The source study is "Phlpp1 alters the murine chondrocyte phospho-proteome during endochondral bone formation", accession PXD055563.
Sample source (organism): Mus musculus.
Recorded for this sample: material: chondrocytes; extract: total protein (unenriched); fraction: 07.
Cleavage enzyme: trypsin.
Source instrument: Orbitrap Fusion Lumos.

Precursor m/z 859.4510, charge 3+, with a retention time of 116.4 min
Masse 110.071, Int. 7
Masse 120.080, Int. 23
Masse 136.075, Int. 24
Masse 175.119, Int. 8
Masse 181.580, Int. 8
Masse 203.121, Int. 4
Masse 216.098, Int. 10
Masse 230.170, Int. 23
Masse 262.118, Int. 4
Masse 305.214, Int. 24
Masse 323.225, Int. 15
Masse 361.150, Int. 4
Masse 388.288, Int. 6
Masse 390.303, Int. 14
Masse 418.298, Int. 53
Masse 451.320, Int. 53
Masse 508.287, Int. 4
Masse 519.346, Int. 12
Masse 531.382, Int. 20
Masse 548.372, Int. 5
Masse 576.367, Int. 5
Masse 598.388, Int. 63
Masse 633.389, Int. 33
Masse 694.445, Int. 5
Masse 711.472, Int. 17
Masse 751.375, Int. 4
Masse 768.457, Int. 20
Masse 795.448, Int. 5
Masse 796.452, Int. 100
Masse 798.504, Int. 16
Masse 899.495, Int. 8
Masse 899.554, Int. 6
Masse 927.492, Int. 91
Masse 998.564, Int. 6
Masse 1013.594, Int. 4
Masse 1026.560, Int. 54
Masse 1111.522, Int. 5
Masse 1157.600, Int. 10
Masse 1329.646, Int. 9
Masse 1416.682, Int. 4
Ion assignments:
451.320 → y1
598.388 → y2
711.472 → y3
798.504 → y4
899.554 → y5
1013.594 → y6
418.298 → b1
519.346 → b2
576.367 → b3
633.389 → b4
796.452 → b5
927.492 → b6
1026.560 → b7
1157.600 → b8
1329.646 → b10
1416.682 → b11
694.445 → y3-17
390.303 → a1
548.372 → a3
768.457 → a5
899.495 → a6
998.564 → a7
216.098 → internal NT
262.118 → internal FN
120.080 → imm F
136.075 → imm Y
305.214 → whole tag
Candidate: [+304.2071]-LTGGYMVMGDSFNTSLFK[+304.2071]
Certainty: near certain
PTMs: a TMTpro tag on the N-terminus and a TMTpro tag on K18
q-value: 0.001
Cleavage: one end was not made by the enzyme
Residues whose order the peaks leave open: G9-D10